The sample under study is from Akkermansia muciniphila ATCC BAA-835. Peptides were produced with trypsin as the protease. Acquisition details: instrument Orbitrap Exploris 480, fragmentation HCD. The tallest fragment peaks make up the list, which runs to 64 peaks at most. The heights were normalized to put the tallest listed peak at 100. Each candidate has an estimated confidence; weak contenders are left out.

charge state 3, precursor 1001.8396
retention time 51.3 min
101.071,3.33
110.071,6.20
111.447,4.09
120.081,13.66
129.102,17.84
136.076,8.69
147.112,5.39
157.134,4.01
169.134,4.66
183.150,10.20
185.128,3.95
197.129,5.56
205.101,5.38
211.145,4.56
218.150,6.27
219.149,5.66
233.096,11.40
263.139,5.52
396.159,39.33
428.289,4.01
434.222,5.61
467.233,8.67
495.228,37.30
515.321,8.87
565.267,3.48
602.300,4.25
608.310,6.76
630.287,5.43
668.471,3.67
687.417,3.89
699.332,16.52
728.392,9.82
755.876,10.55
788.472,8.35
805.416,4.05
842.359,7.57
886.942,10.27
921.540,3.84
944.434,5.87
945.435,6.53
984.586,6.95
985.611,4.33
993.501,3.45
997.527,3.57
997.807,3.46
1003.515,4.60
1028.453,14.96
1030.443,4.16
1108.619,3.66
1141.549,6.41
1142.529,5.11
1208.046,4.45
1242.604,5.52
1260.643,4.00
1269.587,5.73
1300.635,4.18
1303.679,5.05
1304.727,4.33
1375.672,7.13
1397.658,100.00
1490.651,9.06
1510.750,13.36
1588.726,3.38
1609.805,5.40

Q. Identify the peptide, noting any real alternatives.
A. ALGFKVATPVFDGISEETIWNYMSEAK
ID confidence: 0.90

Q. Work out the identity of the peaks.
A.
ion	m/z
y1 +K	147.112
y2 +A	218.150
y4 +SE	434.222
y5 +M	565.267
y7 +NY	842.359
y8 +W	1028.453
y9 +I	1141.549
y10 +T	1242.604
b2 +AL	185.128
b7	687.417
b8 +T	788.472
b10 +PV	984.586
b13 +FDG	1303.679
y1-H2O	129.102
a2	157.134
immonium F	120.081
immonium Y	136.076

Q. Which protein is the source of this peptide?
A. DNA-directed RNA polymerase subunit beta (rpoB, B2UQY2), residues 1093 to 1119.

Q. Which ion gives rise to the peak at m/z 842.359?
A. mz=842.359; ion=y7; description=the last 7 residues (NYMSEAK), charge 1+

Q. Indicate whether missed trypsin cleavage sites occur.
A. 1; cleavage was missed after K5.

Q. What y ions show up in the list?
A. y1, y2, y4, y5, y7, y8, y9 and y10.